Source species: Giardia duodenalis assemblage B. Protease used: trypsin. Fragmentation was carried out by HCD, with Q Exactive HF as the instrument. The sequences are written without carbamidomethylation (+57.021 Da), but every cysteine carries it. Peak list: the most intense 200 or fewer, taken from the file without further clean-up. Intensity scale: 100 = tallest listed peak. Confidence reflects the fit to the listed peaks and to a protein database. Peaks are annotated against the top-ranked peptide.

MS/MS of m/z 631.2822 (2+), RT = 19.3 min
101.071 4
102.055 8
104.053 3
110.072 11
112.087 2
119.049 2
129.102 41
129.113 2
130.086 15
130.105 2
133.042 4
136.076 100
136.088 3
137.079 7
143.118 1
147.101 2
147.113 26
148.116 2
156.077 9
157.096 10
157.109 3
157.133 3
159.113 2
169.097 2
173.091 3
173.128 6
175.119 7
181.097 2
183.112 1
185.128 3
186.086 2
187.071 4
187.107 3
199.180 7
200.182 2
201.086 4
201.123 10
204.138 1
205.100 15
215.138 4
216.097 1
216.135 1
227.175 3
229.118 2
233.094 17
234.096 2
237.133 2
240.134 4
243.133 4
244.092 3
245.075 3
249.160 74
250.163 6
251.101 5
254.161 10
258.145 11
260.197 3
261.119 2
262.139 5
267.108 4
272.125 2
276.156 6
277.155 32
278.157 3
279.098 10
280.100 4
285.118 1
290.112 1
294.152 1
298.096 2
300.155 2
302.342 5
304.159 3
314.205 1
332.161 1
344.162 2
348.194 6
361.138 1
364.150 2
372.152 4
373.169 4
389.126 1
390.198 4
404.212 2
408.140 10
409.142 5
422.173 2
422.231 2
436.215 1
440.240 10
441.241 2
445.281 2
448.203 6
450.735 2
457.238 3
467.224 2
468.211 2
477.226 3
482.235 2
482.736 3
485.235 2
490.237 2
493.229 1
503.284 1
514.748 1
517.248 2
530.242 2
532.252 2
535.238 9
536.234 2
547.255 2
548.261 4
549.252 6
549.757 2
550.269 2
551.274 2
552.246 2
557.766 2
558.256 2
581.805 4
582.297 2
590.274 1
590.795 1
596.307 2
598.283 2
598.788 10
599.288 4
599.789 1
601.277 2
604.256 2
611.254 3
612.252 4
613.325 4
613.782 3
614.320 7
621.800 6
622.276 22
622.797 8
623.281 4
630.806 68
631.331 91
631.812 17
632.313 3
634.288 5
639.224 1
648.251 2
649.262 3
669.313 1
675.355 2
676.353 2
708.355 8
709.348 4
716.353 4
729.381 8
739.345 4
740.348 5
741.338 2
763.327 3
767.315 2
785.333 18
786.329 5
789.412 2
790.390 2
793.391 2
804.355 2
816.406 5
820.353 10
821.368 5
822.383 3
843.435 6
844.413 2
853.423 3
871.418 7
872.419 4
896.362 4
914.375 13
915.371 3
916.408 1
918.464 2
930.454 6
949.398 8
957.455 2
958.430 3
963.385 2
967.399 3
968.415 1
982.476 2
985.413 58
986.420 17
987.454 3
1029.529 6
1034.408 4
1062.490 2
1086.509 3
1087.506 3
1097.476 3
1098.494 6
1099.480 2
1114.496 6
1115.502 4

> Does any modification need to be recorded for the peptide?
No, none.

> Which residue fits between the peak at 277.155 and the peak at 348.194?
gap=71.039; residue=alanine (A); residue mass=71.037

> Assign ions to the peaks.
y1 +K = 147.113 | y2 +D = 262.139 | y4 +GE = 448.203 | y5 +S = 535.238 | y6 +S = 622.276 | y7 +Y = 785.333 | y8 +E = 914.375 | y9 +A = 985.413 | y10 +L = 1098.494 | b2 +YL = 277.155 | b3 +A = 348.194 | y1-H2O = 129.102 | y1-NH3 = 130.086 | y3-H2O = 373.169 | y6-H2O = 604.256 | y7-H2O = 767.315 | y8-H2O = 896.362 | y9-H2O = 967.399 | a2 = 249.160 | int. LA-CO = 157.133 | int. AE-CO = 173.091 | int. LA = 185.128 | int. GE = 187.071 | int. AE = 201.086 | int. ED = 245.075 | int. YS = 251.101 | int. SSGE = 361.138 | int. AEY = 364.150 | Imm-E = 102.055 | Imm-Y = 136.076 | y1-H2O 13C = 130.105 | Imm-Y 13C = 137.079 | y1 13C = 148.116 | a2 13C = 250.163 | b2 13C = 278.157 | y6 13C = 623.281 | y7 13C = 786.329 | y8 13C = 915.371 | y9 13C = 986.420

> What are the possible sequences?
YLAEYSSGEDK (firm)
Likely also present: TMVNSPEVQEK, charge 2, m/z 631.31; its peaks: b2 = 233.094 | y2 = 276.156 | y3 = 404.212 | y4 = 503.284 | y6 = 729.381 | y7 = 816.406 | y8 = 930.454 | b10 = 1115.502